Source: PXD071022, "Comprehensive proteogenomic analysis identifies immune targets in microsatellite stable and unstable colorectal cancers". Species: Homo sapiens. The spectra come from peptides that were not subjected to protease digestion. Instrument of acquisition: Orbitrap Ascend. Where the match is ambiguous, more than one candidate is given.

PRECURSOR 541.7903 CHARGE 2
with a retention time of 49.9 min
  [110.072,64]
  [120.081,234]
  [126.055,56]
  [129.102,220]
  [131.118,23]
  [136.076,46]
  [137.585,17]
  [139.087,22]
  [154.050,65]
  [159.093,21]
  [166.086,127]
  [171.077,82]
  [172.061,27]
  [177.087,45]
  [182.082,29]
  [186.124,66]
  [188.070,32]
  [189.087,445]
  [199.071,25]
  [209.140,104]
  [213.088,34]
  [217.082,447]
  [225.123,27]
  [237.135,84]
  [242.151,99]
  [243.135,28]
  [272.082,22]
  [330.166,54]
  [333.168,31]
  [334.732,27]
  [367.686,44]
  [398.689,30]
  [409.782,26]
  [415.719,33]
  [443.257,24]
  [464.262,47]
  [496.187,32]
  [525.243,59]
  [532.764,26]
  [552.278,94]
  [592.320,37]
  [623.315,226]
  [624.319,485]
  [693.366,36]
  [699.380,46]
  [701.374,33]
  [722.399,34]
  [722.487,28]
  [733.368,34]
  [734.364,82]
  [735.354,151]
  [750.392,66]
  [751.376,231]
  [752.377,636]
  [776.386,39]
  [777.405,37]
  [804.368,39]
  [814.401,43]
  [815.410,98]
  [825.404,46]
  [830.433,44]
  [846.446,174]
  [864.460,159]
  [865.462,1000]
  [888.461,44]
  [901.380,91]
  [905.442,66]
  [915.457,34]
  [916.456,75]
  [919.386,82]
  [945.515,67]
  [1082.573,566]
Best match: HVNIQTGKW
Match confidence: highly likely
Modified residues: none | Chemical formula: C49H75N15O13 | Monoisotopic mass: 1081.5669 Da | Precursor mass error: -0.8 ppm | Source protein: Amyloid beta precursor like protein 2 (APLP2, Q06481) | Residues: 62-70 | Species: Homo sapiens | Order taken from the database: N3-I4, K8-W9
Interpreted peaks: [(846.446, "y7"), (945.515, "y8 +V"), (237.135, "b2 +HV"), (464.262, "b4 +NI"), (592.320, "b5 +Q"), (693.366, "b6 +T"), (750.392, "b7 +G"), (333.168, "b3-H2O"), (733.368, "b7-NH3"), (209.140, "a2"), (722.399, "a7"), (1082.573, "parent"), (110.072, "imm(H)"), (159.093, "imm(W)")]
Probably mixed in: SELQARETF/2 at m/z 540.77, with y1 166.086, b2 217.082, b3 330.166, y4 552.278, y5 623.315, y6 751.376, b7 814.401, y7 864.460, b8 915.457